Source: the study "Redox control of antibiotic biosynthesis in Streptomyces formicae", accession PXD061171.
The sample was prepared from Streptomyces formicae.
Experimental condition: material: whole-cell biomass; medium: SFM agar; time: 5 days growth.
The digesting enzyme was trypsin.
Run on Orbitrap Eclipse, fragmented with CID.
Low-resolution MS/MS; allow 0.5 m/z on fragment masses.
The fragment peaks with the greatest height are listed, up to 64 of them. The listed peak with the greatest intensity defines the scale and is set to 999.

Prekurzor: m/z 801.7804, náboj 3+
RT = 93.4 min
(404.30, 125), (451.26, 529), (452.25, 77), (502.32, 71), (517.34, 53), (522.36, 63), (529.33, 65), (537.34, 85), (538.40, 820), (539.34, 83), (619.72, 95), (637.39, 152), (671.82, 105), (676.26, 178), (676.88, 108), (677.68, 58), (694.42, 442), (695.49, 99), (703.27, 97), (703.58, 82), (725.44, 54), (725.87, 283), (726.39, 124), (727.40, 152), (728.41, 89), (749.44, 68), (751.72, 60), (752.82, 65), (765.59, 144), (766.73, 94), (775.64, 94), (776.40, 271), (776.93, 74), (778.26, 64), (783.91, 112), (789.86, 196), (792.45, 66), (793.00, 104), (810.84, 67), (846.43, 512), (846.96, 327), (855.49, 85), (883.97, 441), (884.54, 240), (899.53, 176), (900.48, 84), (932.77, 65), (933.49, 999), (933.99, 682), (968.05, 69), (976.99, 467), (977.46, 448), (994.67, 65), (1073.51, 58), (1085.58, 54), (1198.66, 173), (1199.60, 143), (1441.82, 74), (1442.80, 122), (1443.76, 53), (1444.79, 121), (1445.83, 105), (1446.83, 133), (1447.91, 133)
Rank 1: (tmtpro)-GFDAVTVDEIVTSAGVSK(tmtpro)
Est. probability: 90%
Close rivals: none found
PTMs: a TMTpro tag on the N-terminus and a TMTpro tag on K18; Molecular formula: C94[13C]14H177N21[15N]4O35; Monoisotopic mass: 2402.3190 Da; Intensity explained: 46%; From protein: TetR family transcriptional regulator (KY5_3477, A0A291QAJ7); Position in protein: 35-52; Organism: Streptomyces formicae; Order not shown by the fragments: G1-V7, D8-E9, T12-S13
Fragment assignments: 933.49 b16++; 538.40 y2+; 451.26 y1+; 976.99 b17++; 694.42 y4+; 883.97 b15++; 725.87 b11++; 776.40 b12++ or b5-H2O+; 676.26 b10++; 637.39 y3+; 765.59 y5+; 695.49 y4+ M+1; 619.72 b9++; 539.34 y2+ M+1; 452.25 y1+ M+1; 968.05 b17-H2O++; 810.84 b13-H2O++; 994.67 b7+